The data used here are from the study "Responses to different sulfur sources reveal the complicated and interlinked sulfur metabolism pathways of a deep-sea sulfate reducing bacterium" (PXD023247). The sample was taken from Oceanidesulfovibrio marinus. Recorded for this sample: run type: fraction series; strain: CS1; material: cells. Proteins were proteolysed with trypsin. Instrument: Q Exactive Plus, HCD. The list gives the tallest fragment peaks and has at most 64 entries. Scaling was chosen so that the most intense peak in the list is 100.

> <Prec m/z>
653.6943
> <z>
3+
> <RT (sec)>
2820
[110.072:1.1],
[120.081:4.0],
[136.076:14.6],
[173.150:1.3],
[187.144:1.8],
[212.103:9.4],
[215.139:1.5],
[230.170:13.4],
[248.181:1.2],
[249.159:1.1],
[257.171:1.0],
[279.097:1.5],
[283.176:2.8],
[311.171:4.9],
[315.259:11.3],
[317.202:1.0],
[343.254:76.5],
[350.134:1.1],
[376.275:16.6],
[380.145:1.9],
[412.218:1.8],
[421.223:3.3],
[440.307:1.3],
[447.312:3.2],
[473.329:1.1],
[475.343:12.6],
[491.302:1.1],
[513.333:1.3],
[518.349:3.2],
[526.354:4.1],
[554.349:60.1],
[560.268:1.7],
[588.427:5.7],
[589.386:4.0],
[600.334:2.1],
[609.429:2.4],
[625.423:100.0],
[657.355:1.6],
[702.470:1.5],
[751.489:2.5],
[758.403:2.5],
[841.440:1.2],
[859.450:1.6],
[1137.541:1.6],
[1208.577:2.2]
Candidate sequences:
1) (tmt)-SPWGTTYN(deam)AYLVK(tmt) (very high, 98%)
Elemental formula: C87[13C]8H141N17[15N]2O25 | Precursor mass error: +2.8 ppm | Intensity explained: 20% | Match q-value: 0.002 | Observed mass: 1958.061 Da | Stretches of unproven order: P2-W3, Y7-N8
Identified fragments: y1 = 376.28; y2 = 475.34; y3 = 588.43; y4 = 751.49; b1 = 317.20; b3 = 600.33; b4 = 657.36; b5 = 758.40; b6 = 859.45; b8 = 1137.54; b9 = 1208.58; b6-18 = 841.44; imm Y = 136.08; tag ion = 230.17